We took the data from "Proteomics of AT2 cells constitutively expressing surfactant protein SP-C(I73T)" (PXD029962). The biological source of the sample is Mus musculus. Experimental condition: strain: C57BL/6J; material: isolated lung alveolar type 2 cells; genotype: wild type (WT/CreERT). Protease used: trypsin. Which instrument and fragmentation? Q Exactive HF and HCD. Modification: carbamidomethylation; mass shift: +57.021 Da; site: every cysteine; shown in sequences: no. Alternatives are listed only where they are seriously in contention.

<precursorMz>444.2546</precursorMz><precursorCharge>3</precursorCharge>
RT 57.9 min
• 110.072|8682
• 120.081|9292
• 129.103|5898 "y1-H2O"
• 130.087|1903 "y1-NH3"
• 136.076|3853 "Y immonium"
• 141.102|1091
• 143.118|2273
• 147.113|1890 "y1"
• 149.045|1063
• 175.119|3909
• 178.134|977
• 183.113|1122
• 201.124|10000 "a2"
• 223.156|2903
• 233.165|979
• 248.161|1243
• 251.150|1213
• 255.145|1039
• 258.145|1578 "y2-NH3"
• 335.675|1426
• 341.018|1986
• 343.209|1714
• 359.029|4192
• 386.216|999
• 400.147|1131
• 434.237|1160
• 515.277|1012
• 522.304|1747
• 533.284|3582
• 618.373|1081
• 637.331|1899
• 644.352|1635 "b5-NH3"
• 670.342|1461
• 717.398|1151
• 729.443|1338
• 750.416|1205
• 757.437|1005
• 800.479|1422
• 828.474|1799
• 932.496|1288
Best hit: DLYIRPNIAQK
Conf.: 60%
Measured neutral mass: 1329.742 Da